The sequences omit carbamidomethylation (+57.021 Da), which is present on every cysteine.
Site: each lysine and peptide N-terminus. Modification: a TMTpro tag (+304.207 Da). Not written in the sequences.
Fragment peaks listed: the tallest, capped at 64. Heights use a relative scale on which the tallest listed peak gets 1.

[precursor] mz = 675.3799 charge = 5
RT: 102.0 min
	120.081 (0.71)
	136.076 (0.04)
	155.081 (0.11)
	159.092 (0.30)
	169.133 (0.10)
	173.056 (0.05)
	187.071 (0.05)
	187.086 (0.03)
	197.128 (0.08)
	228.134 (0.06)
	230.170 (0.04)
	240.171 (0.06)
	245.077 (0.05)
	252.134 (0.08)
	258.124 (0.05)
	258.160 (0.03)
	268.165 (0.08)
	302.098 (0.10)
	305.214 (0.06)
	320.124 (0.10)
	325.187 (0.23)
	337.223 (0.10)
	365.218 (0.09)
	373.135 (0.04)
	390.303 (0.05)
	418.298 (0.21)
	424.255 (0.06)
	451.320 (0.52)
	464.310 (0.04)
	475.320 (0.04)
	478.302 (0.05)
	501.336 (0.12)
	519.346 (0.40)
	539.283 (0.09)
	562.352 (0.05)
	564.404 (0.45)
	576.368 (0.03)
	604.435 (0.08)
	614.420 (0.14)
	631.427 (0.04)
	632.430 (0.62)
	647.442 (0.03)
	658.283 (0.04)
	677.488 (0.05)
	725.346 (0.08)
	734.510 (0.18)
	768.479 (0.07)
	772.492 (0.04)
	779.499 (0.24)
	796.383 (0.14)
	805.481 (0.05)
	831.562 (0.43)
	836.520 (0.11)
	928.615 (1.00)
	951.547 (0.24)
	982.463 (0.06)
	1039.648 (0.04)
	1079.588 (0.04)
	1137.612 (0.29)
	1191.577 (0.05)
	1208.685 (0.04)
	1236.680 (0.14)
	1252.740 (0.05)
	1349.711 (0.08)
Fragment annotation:
mz,ion
451.320,y1
564.404,y2
677.488,y3
734.510,y4
831.562,y5
928.615,y6
418.298,b1
519.346,b2
632.430,b3
779.499,b4
836.520,b5
951.547,b6
1137.612,b8
1236.680,b9
1039.648,y7-NH3
501.336,b2-H2O
614.420,b3-H2O
390.303,a1
604.435,a3
1208.685,a9
155.081,int(PG)
169.133,int(VP-CO)
173.056,int(GD)
187.071,int(EG)
197.128,int(VP)
228.134,int(VQ)
245.077,int(DE)
252.134,int(PPG)
258.124,int(AW)
268.165,int(PGI)
302.098,int(GDE)
320.124,int(FGD)
325.187,int(PVQ)
365.218,int(PPGI)
373.135,int(DGEA)
424.255,int(VPVQ)
478.302,int(PPGII)
539.283,int(PVQVD)
120.081,imm(F)
159.092,imm(W)
305.214,intact tag
Proposed sequence: ITIFGDEGVPVQVDGEAWVQPPGIIK (confidence 99%)
Calculated mass: 3371.8626 Da
Precursor mass error: +0.1 ppm
Share of listed intensity explained: 87%
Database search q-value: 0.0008
Measured neutral mass: 3371.863 Da
Order taken from the database: E7-G8, P10-Q20

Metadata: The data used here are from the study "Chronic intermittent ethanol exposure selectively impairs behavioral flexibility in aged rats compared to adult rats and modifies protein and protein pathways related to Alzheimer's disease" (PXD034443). Sample organism: Rattus norvegicus. Sample details: material: hippocampus; time: aged (70 weeks old at start); tmt mix: ethanol gavage and water gavage rats; fraction: 6. The digest was prepared with trypsin. Mass spectrometer: Q Exactive HF.